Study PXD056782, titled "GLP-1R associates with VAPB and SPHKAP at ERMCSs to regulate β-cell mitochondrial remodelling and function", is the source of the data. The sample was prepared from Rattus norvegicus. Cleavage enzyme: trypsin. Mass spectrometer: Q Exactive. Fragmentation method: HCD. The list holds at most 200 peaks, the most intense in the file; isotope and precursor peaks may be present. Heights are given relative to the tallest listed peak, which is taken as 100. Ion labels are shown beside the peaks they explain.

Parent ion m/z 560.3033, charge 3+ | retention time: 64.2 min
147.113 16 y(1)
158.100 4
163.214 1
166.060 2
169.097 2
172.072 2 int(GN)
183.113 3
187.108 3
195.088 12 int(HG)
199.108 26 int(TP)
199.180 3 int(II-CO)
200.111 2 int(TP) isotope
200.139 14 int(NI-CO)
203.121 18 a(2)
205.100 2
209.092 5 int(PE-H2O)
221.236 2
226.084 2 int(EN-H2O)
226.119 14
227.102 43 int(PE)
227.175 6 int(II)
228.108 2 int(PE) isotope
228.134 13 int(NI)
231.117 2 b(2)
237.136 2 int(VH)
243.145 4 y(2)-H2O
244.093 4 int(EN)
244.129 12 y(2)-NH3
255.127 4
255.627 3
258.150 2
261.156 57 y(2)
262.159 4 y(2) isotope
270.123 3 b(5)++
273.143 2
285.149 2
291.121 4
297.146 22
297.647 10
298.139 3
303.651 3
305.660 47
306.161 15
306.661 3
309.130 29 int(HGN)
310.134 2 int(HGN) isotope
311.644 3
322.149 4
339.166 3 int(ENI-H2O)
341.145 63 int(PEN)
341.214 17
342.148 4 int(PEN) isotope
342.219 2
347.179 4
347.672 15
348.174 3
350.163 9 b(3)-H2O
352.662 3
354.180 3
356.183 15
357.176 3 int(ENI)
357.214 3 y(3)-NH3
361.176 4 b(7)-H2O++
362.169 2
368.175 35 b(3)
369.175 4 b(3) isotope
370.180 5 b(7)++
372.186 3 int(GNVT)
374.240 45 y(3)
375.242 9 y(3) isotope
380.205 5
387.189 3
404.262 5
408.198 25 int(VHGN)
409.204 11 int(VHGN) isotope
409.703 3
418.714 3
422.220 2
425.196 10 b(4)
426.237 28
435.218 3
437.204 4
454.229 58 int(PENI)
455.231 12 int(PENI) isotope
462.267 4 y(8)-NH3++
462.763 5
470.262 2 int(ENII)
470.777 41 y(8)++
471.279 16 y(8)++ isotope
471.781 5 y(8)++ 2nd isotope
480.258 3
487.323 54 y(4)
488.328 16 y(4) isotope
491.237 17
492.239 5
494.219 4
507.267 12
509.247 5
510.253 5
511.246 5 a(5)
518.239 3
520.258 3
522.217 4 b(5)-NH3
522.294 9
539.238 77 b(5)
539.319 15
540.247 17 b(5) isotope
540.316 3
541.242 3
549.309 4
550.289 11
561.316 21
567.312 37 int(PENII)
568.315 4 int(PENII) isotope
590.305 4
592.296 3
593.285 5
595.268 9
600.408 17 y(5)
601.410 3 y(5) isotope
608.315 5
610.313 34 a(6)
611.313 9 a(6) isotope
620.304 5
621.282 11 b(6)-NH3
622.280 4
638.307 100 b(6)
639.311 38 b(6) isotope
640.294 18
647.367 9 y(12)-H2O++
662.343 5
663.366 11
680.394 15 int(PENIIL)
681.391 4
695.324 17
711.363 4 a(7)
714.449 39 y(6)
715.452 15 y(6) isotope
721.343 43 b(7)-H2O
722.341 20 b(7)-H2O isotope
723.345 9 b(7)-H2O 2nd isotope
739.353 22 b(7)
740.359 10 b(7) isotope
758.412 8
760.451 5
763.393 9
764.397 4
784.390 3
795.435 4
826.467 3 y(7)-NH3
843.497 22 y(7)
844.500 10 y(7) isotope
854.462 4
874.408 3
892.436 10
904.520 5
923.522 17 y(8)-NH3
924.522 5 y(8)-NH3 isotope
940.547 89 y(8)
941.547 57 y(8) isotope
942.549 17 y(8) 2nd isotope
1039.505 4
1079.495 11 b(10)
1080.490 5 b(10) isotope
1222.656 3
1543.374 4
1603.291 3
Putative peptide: MVHGNVTPENIILNK [0.99]
Formula: C73H123N21O22S | Error: +0.5 ppm | Intensity explained: 73% | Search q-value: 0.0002 | Precursor neutral mass: 1677.888 Da